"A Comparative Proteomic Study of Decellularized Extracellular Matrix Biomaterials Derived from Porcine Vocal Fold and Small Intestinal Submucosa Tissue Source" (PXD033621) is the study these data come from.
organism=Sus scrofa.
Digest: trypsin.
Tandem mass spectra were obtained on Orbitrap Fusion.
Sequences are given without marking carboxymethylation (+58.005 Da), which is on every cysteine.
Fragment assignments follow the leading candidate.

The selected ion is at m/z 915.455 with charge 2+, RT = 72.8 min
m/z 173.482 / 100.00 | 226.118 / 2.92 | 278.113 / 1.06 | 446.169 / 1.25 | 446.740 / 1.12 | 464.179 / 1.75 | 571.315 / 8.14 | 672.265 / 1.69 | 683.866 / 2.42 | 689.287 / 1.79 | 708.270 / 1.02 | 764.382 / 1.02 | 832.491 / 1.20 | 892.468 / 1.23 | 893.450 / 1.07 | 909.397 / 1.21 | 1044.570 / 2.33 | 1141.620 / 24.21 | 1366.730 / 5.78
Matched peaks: 446.169: b4-H2O; 464.179: b4; 571.315: y11^2; 672.265: b6-NH3; 683.866: y13^2; 689.287: b6; 832.491: y8; 1044.570: y10; 1141.620: y11; 1366.730: y13
Best match: EGYNPQPPDLSGVTLSR, good, 90%
Formula: C79H124N22O28
Theoretical neutral mass: 1828.8955 Da
Matched intensity: 31%
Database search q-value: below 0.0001